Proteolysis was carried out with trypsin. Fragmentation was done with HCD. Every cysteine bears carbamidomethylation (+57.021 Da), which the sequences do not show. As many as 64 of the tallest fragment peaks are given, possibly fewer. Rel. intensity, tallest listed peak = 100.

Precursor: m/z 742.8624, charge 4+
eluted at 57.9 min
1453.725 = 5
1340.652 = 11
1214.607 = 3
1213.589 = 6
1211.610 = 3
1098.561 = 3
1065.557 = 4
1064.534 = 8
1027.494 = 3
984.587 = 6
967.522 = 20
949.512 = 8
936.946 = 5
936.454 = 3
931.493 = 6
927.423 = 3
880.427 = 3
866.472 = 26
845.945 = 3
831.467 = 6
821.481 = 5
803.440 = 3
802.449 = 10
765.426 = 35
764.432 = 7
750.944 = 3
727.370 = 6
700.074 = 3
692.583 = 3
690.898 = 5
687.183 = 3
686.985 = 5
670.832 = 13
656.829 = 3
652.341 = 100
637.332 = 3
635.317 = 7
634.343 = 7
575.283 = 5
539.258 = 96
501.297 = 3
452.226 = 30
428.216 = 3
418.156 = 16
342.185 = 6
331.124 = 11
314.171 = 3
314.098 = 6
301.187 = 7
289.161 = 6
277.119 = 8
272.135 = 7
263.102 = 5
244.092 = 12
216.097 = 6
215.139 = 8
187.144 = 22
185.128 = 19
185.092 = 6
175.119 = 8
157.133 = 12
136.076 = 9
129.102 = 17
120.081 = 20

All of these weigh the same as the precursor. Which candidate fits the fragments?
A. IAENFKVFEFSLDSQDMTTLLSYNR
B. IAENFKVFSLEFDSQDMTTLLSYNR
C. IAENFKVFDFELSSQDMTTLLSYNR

Candidate C. The number of matched b and y ions is 18 for A, 17 for B and 22 for C.

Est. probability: 0.99
Identified fragments: imm(F) (120.081), imm(Y) (136.076), a2+ (157.133), y1+ (175.119), b2+ (185.128), internal TL-CO (187.144), internal TL (215.139), internal SQ (216.097), internal EN (244.092), internal FD (263.102), y2-NH3+ (272.135), internal FE (277.119), y2+ (289.161), b3+ (314.171), internal SQD (331.124), internal SSQD (418.156), b4+ (428.216), y3+ (452.226), y4+ (539.258), b5+ (575.283), y5-NH3+ (635.317), y5+ (652.341), b11++ (670.832), b12++ (727.370), y6+ (765.426), b7+ (802.449), y7+ (866.472), b8+ (949.512), y8+ (967.522), b9+ (1064.534), y9+ (1098.561), b10+ (1211.610), y10+ (1213.589), b11+ (1340.652), b12+ (1453.725)